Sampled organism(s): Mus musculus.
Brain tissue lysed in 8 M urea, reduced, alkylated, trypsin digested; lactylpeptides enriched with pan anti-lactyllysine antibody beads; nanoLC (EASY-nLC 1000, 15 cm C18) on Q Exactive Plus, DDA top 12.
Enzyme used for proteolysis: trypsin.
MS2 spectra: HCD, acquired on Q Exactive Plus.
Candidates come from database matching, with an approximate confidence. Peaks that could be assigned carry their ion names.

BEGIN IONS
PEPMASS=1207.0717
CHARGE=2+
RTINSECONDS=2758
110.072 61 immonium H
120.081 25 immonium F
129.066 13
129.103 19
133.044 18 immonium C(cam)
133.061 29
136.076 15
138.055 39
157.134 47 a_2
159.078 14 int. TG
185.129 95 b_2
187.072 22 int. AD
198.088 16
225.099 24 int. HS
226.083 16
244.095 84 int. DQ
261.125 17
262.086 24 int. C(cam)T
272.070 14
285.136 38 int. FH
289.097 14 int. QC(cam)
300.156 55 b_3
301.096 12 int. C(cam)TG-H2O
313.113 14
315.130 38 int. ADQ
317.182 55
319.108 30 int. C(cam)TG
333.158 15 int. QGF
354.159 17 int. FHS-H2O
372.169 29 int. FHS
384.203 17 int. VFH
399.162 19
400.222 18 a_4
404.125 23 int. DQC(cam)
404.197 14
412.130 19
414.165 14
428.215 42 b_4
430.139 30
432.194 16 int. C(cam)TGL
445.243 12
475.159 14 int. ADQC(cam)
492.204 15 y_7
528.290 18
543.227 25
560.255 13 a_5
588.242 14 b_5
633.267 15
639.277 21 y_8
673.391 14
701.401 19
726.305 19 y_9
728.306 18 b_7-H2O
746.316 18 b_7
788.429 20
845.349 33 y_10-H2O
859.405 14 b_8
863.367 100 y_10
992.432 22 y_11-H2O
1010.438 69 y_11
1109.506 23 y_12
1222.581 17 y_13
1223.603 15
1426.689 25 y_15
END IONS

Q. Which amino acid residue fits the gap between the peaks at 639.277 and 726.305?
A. Gap 87.028: serine (S), residue mass 87.032.

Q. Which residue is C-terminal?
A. G, that is, glycine.

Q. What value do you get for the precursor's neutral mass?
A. 2412.129 Da, from (m/z − 1.00728) × 2.

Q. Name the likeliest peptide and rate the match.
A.
1. LADQC(cam)TGLQGFLVFHSFGGGTGSG	almost certain, 99%

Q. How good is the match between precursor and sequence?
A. The calculated m/z equals 1207.0657; accordingly, the error equals +5.0 ppm.

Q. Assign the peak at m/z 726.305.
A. Ion y_9 is the peak at m/z 726.305: the last 9 residues (SFGGGTGSG), charge 1+.